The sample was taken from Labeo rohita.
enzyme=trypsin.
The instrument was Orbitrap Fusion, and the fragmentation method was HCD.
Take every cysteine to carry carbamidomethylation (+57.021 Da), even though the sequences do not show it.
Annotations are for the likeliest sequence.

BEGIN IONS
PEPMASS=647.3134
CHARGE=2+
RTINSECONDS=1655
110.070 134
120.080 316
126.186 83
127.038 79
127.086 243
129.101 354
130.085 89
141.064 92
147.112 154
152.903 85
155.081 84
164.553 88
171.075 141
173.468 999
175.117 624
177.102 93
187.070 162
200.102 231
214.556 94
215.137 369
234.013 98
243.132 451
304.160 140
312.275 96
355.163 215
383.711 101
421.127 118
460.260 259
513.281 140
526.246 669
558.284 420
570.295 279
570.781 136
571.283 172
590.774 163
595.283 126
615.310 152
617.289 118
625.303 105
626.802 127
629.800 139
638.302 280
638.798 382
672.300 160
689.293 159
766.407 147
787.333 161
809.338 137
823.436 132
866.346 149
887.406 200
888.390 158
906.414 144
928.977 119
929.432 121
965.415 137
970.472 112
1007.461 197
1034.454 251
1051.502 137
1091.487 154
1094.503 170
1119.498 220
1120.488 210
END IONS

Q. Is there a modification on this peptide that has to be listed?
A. No modifications to list.

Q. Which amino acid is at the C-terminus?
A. R (arginine).

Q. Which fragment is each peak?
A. 120.08 immonium F, 175.12 y1, 215.14 a2, 243.13 b2, 304.16 y2, 460.26 y3, 526.25 y8 2+, 590.77 y9 2+, 638.30 parent-H2O 2+, 638.80 parent-NH3 2+, 672.30 y5-NH3, 1034.45 y8-NH3, 1119.50 b9

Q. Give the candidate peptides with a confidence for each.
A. LEFSQNDRER
Assignment confidence: 95%
Could also be: none found